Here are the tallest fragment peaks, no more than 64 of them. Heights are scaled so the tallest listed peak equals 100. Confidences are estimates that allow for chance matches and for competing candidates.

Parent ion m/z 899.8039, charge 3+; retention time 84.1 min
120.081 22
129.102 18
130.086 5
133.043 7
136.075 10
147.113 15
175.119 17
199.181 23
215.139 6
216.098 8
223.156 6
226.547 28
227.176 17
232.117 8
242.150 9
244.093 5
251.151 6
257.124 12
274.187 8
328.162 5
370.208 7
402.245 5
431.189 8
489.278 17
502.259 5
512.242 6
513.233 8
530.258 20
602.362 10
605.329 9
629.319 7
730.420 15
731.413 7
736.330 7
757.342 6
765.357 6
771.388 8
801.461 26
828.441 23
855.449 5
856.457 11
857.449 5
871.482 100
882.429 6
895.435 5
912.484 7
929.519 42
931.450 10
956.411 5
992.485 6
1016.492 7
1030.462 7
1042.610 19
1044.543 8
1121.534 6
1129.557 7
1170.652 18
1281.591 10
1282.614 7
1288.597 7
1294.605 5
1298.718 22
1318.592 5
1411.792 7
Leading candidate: TSQNVVDSQAQQIQQIQAQLSQVR, confident, 99%
Elemental formula: C111H189N37O41; Theoretical neutral mass: 2696.3842 Da; Bonds covered: 15 of 23; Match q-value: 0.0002; From protein: LysM domain-containing protein (Ferpe_2043, H9UEZ7); Protein's organism: Fervidobacterium pennivorans; Measured neutral mass: 2696.390 Da; Order not fixed by the main ion series: T1-N4, D7-Q12
Peak assignments: 175.119 [y1+]; 274.187 [y2+]; 328.162 [internal QAQ]; 370.208 [internal QQI]; 402.245 [y3+]; 431.189 [b4+]; 489.278 [y4+]; 502.259 [a5+]; 512.242 [b5-H2O+]; 513.233 [b5-NH3+]; 530.258 [b5+]; 602.362 [y5+]; 629.319 [b6+]; 730.420 [y6+]; 801.461 [y7+]; 912.484 [y8-NH3+]; 929.519 [y8+]; 1042.610 [y9+]; 1170.652 [y10+]; 1298.718 [y11+]; 1411.792 [y12+]

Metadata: Material from Fervidobacterium pennivorans DSM 9078 was analysed. The sample: strain: DSM 9078; genome: CP003260. The protease here was trypsin. Acquisition was done on Orbitrap Exploris 480.